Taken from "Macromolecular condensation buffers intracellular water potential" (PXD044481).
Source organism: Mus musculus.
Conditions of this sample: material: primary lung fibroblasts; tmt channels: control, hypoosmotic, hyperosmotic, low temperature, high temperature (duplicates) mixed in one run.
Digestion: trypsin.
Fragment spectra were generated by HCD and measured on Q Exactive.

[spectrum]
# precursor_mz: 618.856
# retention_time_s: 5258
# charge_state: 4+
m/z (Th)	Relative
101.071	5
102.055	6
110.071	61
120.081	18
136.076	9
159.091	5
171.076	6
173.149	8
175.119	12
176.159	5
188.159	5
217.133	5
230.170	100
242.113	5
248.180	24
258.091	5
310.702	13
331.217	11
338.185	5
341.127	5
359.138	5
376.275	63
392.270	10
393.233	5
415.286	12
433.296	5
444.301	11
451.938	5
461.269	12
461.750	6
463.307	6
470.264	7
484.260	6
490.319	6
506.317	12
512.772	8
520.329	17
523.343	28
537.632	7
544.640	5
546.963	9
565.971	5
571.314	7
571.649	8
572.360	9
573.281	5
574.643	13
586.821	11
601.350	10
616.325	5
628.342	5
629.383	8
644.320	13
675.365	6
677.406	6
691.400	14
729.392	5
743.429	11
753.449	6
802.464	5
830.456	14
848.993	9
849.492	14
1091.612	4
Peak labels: 101.071 -> imm(Q) | 110.071 -> imm(H) | 120.081 -> imm(F) | 230.170 -> tag ion | 258.091 -> internal PC[Carbamidomethyl] | 310.702 -> y3++ | 331.217 -> b1+ | 341.127 -> internal PC[Carbamidomethyl]T-H2O | 359.138 -> internal PC[Carbamidomethyl]T | 376.275 -> y1+ | 415.286 -> internal GK[TMT6plex] | 444.301 -> b2+ | 461.269 -> b9+++ | 484.260 -> b7++ | 506.317 -> y2-NH3+ | 512.772 -> b8++ | 523.343 -> y2+ | 546.963 -> b11+++ | 572.360 -> b3+ | 629.383 -> b4+ | 691.400 -> b9++ | 743.429 -> b5+ | 753.449 -> y9++ | 802.464 -> a6+ | 830.456 -> b6+ | 1091.612 -> y7+
ID: [TMT6plex]-TIQGNSHGK[TMT6plex]PC[Carbamidomethyl]TIPFK[TMT6plex]
Probability: 99%
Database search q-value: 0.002 | From protein: C-type mannose receptor 2 (Mrc2, Q64449) | Species: Mus musculus | Residues whose order the peaks leave open: P10-C11, T12-I13